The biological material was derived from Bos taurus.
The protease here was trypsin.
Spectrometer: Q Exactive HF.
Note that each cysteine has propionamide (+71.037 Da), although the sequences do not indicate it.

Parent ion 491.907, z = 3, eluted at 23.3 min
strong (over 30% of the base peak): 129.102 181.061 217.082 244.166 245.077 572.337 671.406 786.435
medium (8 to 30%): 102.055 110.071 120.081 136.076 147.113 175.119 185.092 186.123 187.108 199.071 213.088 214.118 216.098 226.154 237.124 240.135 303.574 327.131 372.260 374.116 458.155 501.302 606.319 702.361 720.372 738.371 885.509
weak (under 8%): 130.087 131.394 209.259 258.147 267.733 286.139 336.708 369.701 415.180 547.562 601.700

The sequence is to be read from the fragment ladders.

Precursor m/z = 491.907, charge = 3+, neutral mass = 1472.699 Da.

y ladder, read from the C-terminal end, beginning with water plus a proton (19.018):
y1 147.113: +128.095 = K
y2 244.166: +97.053 = P
y3 372.260: +128.094 = K
y4 501.302: +129.042 = E
y5 572.337: +71.035 = A
y6 671.406: +99.069 = V
y7 786.435: +115.029 = D
y8 885.509: +99.074 = V
Last y -> MH+ (whole peptide): 588.20 = a gap (residues unknown)

b ladder (N-terminus first), start = proton (1.007):
b2 245.077: +244.070 = a gap, perhaps D + E, or M(+15.99) + P
b3 374.116: +129.039 = E

From b 374.116, y 885.509 and the neutral mass: 215.09 = a gap, perhaps N + T, or Q + S

These singly charged ions give only part of the sequence: [244.070 Da]E[215.09 Da]VDVAEKPK.

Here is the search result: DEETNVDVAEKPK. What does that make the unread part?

244.070 Da is DE, whose residues add up to 244.070.
215.09 Da is TN, whose residues add up to 215.091.
Calculated mass 1472.699 Da; observed 1472.699 Da.

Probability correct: 99%
Explained peaks: 102.055 = imm. E | 129.102 = y1-H2O | 130.087 = y1-NH3 | 147.113 = y1 | 186.123 = internal-NV-CO | 214.118 = internal-NV | 216.098 = internal-TN | 217.082 = a2 | 226.154 = y2-H2O | 240.135 = internal-EK-H2O | 244.166 = y2 | 245.077 = b2 | 258.147 = internal-EK | 286.139 = internal-DVA | 372.260 = y3 | 374.116 = b3 | 415.180 = internal-DVAE | 501.302 = y4 | 572.337 = y5 | 606.319 = y11-H2O²⁺ | 671.406 = y6 | 786.435 = y7 | 885.509 = y8